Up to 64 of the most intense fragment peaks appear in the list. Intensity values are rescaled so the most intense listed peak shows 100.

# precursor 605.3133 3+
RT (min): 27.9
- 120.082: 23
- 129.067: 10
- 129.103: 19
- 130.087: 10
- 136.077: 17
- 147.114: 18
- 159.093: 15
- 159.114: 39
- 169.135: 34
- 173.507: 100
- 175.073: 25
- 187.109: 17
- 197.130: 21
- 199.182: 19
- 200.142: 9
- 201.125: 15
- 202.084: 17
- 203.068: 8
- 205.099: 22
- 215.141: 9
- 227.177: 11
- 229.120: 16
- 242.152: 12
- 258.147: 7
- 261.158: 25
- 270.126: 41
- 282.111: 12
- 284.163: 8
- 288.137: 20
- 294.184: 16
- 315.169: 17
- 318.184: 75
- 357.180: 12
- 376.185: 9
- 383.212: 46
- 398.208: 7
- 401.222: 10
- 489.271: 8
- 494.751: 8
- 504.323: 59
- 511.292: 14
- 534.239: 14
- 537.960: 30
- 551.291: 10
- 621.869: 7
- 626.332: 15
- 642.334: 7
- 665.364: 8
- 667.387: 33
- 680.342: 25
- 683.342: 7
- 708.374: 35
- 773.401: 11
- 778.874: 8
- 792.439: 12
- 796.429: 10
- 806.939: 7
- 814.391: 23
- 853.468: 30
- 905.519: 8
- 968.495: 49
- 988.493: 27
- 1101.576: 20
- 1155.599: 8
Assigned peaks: 708.374 [y(12)^2]; 537.960 [y(14)^3]; 988.493 [y(8)]; 261.158 [y(2)]; 175.073 [a(2)]; 120.082 [immonium F]; 1101.576 [y(9)]; 129.103 [y(1)-H2O]; 147.114 [y(1)]; 315.169 [internal-SNI]; 626.332 [y(5)]; 511.292 [internal-PVSNI]; 282.111 [b(3)-H2O]; 773.401 [y(6)]; 551.291 [y(9)^2]; 130.087 [y(1)-NH3]; 376.185 [y(3)]; 284.163 [internal-SPV]; 203.068 [b(2)]; 489.271 [y(4)]; 494.751 [y(8)^2]; 398.208 [internal-PVSN]
Suggested sequence: DSPVSNILSQFHIDNK (very high, 99%)
Molecular formula: C79H124N22O27 | Monoisotopic mass: 1812.9006 Da | Mass error: +9.6 ppm | Backbone bonds with an ion: 10 of 15 | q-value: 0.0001 | Protein match: Enolase-phosphatase E1 (UTR4, P32626) | Species: Saccharomyces cerevisiae | Neutral mass: 1812.918 Da

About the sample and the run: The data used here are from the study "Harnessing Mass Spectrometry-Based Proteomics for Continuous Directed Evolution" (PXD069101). The sample was sourced from Saccharomyces cerevisiae. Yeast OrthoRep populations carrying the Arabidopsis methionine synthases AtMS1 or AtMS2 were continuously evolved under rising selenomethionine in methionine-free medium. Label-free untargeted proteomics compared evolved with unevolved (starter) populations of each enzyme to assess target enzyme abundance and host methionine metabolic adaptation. The sample: method: nano C18 LC, Orbitrap Fusion DDA, label-free. The protease here was trypsin. The fragmentation method was HCD.